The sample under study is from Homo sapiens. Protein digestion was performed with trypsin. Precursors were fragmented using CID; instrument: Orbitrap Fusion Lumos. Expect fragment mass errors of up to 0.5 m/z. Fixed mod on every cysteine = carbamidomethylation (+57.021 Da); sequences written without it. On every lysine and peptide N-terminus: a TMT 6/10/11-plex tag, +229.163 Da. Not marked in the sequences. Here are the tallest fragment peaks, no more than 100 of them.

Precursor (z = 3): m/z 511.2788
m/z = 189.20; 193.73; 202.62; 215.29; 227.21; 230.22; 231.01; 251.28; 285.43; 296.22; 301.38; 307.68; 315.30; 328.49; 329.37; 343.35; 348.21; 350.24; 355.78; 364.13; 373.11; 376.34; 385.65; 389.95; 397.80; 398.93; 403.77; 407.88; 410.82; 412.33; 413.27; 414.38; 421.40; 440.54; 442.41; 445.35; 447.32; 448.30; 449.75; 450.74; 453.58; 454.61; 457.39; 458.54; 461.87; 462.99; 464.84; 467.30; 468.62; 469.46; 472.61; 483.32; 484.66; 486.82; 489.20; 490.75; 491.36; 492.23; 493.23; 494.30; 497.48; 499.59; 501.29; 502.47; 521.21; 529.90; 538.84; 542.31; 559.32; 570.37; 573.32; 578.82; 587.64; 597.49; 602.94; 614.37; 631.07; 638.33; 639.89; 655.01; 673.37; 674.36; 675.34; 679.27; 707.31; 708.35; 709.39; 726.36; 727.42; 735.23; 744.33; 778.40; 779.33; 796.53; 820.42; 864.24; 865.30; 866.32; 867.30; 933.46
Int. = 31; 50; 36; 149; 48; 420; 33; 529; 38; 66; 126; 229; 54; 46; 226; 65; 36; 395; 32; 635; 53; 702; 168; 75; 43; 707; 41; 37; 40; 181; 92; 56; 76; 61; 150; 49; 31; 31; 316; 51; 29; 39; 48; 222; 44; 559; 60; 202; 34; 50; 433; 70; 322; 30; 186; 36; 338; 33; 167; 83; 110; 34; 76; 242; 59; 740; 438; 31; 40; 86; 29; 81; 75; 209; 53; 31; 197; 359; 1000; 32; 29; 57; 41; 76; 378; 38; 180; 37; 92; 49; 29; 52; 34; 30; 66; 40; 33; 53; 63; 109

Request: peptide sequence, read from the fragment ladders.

The precursor m/z of 511.2788 at charge 3+ translates to a neutral mass of 1530.815 Da.

In the y series, reading runs from the C-terminus and begins at water plus a proton (19.018):
y1 376.34: +357.32 = K(+229.16)
y2 491.36: +115.02 = D
y3 638.33: +146.97 = F
Intact peptide (MH+) less the final y ion: 893.49 = a gap of unknown composition

b ladder (N-terminus first), start = proton (1.007):
b2 501.29: +500.28 = possibly D + R, after taking off the terminal +229.16
b3 614.37: +113.08 = L/I
b4 727.42: +113.05 = L/I

The complement of y 638.33 lies 167.08 from b 727.42: a gap of unknown composition

What the steps support is {500.28}LL{167.08}FDK; they leave the rest open. Mass does not tell L from I, so L stands for either.

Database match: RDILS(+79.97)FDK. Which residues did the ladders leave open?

500.28 Da is (+229.16)-RD, whose residues add up to 500.291.
167.08 Da is S(+79.97), whose residues add up to 166.998.
The peptide's calculated mass is 1530.821 Da.

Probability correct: 99%
Fragment ions: 251.28 (b_2++); 307.68 (b_3++); 364.13 (b_4++); 376.34 (y_1); 398.93 (b_5-H3PO4++); 467.30 (y_6-H3PO4++); 472.61 (b_6-H3PO4++); 491.36 (y_2); 492.23 (y_2 iso1); 501.29 (b_2); 529.90 (b_7-H3PO4++); 578.82 (b_7++); 597.49 (b_3-NH3); 614.37 (b_3); 638.33 (y_3); 727.42 (b_4); 796.53 (b_5-H3PO4)